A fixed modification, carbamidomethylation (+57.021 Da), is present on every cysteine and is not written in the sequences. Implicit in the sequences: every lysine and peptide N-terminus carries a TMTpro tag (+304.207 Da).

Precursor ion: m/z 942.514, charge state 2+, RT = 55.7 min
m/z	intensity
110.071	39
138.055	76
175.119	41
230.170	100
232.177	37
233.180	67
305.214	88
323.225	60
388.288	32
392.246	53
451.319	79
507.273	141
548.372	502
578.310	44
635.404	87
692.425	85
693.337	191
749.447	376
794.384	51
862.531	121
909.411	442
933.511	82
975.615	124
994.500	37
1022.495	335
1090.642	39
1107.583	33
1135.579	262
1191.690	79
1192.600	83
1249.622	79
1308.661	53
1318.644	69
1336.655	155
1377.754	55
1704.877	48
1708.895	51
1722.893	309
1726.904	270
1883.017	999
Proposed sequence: SDAN[+0.9840]TDLIGGSPK (0.99)
Modifications: deamidation on N4
Molecular formula: C68[13C]14H136N16[15N]4O29
Monoisotopic mass: 1883.0133 Da
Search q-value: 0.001
Source protein: Monocarboxylate transporter 1 (Slc16a1, P53987)
Taxon: Rattus norvegicus
Precursor neutral mass: 1883.013 Da
Residues whose order the peaks leave open: none
Marked peaks:
| m/z | ion |
|---|---|
| 451.319 | y1 |
| 548.372 | y2 |
| 635.404 | y3 |
| 692.425 | y4 |
| 749.447 | y5 |
| 862.531 | y6 |
| 975.615 | y7 |
| 1090.642 | y8 |
| 1191.690 | y9 |
| 1377.754 | y11 |
| 392.246 | b1 |
| 507.273 | b2 |
| 578.310 | b3 |
| 693.337 | b4 |
| 794.384 | b5 |
| 909.411 | b6 |
| 1022.495 | b7 |
| 1135.579 | b8 |
| 1192.600 | b9 |
| 1249.622 | b10 |
| 1336.655 | b11 |
| 1318.644 | b11-H2O |
| 994.500 | a7 |
| 1107.583 | a8 |
| 1308.661 | a11 |
| 933.511 | precursor-H2O^2+ |
| 305.214 | tag ion |

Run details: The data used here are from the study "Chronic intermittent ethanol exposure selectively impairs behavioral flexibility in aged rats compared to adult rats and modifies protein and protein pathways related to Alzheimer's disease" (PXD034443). Sample from Rattus norvegicus. The digesting enzyme was trypsin. Data were collected on Q Exactive HF.